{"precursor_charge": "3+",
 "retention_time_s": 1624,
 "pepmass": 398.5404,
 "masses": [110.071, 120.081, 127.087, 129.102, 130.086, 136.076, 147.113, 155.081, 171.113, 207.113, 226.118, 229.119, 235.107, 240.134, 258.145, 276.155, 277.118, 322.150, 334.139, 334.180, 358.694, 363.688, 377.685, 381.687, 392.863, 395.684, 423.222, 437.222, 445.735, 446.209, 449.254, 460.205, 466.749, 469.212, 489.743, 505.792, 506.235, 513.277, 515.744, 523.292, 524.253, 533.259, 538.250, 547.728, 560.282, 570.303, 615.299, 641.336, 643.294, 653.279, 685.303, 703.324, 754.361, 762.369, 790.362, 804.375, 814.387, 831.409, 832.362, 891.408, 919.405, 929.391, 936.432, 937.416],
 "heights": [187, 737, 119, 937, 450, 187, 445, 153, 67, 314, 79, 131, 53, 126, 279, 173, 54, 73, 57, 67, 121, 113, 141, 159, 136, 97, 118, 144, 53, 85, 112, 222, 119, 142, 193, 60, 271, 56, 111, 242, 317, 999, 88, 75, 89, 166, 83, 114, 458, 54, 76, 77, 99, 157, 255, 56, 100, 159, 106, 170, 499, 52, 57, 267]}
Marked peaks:
- 147.113: y1 +K
- 276.155: y2 +E
- 423.222: y3 +F
- 560.282: y4 +H
- 358.694: y5++ +R
- 831.409: y6 +D
- 489.743: y7++ +F
- 533.259: y8++ +S
- 524.253: b8++
- 129.102: y1-H2O
- 130.086: y1-NH3
- 258.145: y2-H2O
- 814.387: y6-NH3
- 754.361: b6-NH3
- 377.685: b6-NH3++
- 515.744: b8-NH3++
- 392.863: parent-NH3+++
- 207.113: internal-SF-CO
- 235.107: internal-SF
- 277.118: internal-FE
- 506.235: internal-SFDR
- 110.071: Imm-H
- 120.081: Imm-F
Best candidate: KSFDRHFEK
Conf.: firm, 99%
Elemental formula: C54H80N16O15; Calculated monoisotopic mass: 1192.5989 Da; Intensity explained: 54%; Cleavages seen: 8 of 8; From protein: Apolipoprotein B-100 (APOB, P04114); Residues: 3202-3210; Species: Homo sapiens; Measured neutral mass: 1192.599 Da; Order not shown by the fragments: none

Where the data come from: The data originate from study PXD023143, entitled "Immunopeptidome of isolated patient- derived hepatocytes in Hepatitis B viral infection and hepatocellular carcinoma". Sampled organism(s): Homo sapiens. Sample details: extract: HLA-I bound peptides (immunoprecipitation). No protease step here; the peptides were measured undigested. Setup: Orbitrap Fusion Lumos, HCD.